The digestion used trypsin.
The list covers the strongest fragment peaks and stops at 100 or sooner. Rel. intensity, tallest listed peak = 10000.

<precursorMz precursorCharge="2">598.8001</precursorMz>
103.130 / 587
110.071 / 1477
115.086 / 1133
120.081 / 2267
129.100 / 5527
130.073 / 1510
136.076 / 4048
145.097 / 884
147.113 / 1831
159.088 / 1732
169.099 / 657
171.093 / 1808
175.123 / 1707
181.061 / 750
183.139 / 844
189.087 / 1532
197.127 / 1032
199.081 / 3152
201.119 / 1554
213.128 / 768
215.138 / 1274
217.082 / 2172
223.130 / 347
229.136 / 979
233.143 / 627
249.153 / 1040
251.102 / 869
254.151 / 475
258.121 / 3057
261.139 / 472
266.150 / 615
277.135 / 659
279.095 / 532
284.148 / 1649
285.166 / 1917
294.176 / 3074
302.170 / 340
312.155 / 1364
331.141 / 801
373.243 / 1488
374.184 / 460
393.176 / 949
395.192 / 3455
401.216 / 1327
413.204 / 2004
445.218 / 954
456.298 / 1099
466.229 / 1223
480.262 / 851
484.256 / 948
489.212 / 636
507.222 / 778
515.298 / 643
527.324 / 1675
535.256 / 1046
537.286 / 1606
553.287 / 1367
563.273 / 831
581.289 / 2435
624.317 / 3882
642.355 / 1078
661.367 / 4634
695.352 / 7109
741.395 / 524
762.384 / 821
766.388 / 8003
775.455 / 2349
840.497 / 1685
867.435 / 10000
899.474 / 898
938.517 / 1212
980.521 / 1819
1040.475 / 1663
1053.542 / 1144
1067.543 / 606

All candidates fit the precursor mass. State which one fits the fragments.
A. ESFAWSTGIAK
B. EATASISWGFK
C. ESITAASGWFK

Answer: C
Looking at matched b and y ions, we get 4 for A, 5 for B and 10 for C.

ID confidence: 99%
Labelled peaks: 147.11 [y1], 480.26 [y3], 537.29 [y4], 624.32 [y5], 695.35 [y6], 766.39 [y7], 867.44 [y8], 980.52 [y9], 1067.54 [y10], 217.08 [b2], 312.16 [b3-H2O], 413.20 [b4-H2O], 189.09 [a2], 302.17 [a3], 331.14 [internal-SGW], 120.08 [immonium F]